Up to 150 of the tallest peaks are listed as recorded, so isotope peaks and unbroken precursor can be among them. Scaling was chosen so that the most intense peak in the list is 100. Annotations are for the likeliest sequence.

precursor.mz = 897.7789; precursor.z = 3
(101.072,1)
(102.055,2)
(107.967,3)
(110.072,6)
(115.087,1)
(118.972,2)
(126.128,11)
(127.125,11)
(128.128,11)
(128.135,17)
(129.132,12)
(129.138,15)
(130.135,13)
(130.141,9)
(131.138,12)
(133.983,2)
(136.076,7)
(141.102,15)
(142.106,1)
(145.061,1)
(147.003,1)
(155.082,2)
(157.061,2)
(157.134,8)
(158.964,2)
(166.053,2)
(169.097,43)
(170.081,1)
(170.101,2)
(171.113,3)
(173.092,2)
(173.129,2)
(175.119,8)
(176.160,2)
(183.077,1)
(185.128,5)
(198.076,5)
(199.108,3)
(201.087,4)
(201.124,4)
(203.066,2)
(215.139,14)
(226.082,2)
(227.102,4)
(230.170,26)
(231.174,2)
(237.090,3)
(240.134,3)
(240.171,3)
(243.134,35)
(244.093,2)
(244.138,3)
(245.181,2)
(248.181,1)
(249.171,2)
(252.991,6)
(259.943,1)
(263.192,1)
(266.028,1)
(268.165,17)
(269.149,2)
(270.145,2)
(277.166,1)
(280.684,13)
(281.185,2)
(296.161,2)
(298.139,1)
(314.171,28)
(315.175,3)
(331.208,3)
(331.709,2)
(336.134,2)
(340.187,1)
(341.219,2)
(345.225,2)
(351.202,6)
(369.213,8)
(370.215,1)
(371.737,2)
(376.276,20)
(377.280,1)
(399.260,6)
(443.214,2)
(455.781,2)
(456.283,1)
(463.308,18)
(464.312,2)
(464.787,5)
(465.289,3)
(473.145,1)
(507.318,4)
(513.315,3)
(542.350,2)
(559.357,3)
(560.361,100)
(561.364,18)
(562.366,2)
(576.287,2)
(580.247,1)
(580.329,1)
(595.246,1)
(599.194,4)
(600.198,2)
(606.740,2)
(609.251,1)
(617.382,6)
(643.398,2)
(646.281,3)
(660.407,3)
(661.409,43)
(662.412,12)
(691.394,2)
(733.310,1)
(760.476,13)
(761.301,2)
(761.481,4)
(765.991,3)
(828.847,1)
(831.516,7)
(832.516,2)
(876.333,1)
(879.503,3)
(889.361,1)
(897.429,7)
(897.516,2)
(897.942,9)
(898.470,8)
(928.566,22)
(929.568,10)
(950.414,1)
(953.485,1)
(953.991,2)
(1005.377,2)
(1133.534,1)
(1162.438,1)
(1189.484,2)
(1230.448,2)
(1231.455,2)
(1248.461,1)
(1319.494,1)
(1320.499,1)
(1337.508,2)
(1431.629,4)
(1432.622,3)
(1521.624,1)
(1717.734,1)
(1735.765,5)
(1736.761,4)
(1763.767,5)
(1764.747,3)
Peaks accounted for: 102.055: immonium E, 126.128: reporter ion, 127.125: reporter ion, 128.128: reporter ion, 128.135: reporter ion, 129.132: reporter ion, 129.138: reporter ion, 130.135: reporter ion, 130.141: reporter ion, 131.138: reporter ion, 141.102: internal AP-CO, 142.106: internal AP-CO iso1, 145.061: internal SG, 157.134: internal AI-CO, 169.097: internal AP, 170.101: internal AP iso1, 171.113: internal AV, 173.092: internal EA-CO, 173.129: internal VT-CO, 183.077: internal EA-H2O, 185.128: internal AI, 199.108: internal TP, 201.087: internal EA, 201.124: internal VT, 203.066: internal DS, 215.139: a2, 230.170: cleaved tag, 231.174: cleaved tag iso1, 240.134: internal APA, 243.134: b2, 244.138: b2 iso1, 268.165: internal PAV, 280.684: y3++, 281.185: y3++ iso1, 296.161: b3-H2O, 314.171: b3, 315.175: b3 iso1, 331.208: y4++, 331.709: y4++ iso1, 369.213: internal PAVT, 370.215: internal PAVT iso1, 371.737: y5-H2O++, 376.276: y1, 377.280: y1 iso1, 443.214: internal EAIE, 455.781: y7-H2O++, 456.283: y7-H2O++ iso1, 463.308: y2, 464.312: y2 iso1, 464.787: y7++, 465.289: y7++ iso1, 542.350: y3-H2O, 560.361: y3, 561.364: y3 iso1, 562.366: y3 iso2, 643.398: y4-H2O, 661.409: y4, 662.412: y4 iso1, 760.476: y5, 761.481: y5 iso1, 831.516: y6, 832.516: y6 iso1, 928.566: y7, 929.568: y7 iso1, 953.485: y17++, 953.991: y17++ iso1, 1431.629: b13, 1432.622: b13 iso1, 1735.765: a17, 1736.761: a17 iso1, 1763.767: b17
Best candidate: LEAIEDDSGRETDSSSAPAVTPSK(+229.16) [very likely]
PTMs: a TMT 6/10/11-plex tag on K24; Matched intensity: 78%; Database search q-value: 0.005; Protein match: Ubiquitin carboxyl-terminal hydrolase 14 (Usp14, Q9JMA1); Location: 215-238; Taxon: Mus musculus; Neutral mass: 2690.315 Da; Order not shown by the fragments: L1-E2, I4-D7, S8-D13, S14-A17

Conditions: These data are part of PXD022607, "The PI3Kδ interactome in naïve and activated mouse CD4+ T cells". Origin (species): Mus musculus. Conditions of this sample: material: CD4+ T cell blasts; extract: streptavidin affinity purification; mixed: p110δ-AviTag vs control pull-down, unstimulated vs TCR-stimulated. The proteins were cleaved with trypsin. Spectra were acquired by HCD fragmentation; the instrument was Q Exactive Plus.